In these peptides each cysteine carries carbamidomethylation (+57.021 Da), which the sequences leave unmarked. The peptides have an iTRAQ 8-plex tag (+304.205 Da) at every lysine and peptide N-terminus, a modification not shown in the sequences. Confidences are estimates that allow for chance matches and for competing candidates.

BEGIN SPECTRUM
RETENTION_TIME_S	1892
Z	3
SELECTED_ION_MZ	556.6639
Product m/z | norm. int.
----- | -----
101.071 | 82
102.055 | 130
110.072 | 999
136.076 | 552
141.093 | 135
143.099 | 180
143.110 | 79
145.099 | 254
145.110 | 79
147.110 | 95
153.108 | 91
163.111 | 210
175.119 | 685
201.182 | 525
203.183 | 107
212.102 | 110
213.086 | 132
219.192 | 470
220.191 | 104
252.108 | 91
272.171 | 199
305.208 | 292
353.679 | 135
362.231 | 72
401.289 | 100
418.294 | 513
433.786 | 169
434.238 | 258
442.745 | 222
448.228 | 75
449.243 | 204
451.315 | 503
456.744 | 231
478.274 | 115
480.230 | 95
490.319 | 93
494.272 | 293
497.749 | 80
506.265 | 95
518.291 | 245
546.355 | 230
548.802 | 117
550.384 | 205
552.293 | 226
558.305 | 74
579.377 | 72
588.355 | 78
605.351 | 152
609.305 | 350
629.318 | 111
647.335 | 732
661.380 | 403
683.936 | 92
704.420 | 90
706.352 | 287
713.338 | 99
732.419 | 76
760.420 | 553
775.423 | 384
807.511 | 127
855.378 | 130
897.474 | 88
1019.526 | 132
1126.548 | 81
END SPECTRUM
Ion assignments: y1 +K at 451.315, y2 +V at 550.384, b1 +I at 418.294, b2 +Q at 546.355, b3 +D at 661.380, b4 +A at 732.419, b7 +GTE at 1019.526, a4 at 704.420, imm. Q at 101.071, imm. E at 102.055
Putative peptide: IQDAGTEVVK (probable)
PTMs: only the fixed ones
Formula: C59[13C]14H126N18[15N]2O23
Theoretical neutral mass: 1666.9715 Da
Error: -1.0 ppm
Precursor neutral mass: 1666.970 Da
Stretches of unproven order: G5-E7

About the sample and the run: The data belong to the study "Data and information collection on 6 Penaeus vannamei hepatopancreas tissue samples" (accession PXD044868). The sample was taken from Penaeus vannamei. Experimental condition: material: hepatopancreas; treatment: white spot syndrome virus infection; time: 12 h post infection. The peptides result from digestion with trypsin. Tandem mass spectra were obtained on Q Exactive HF.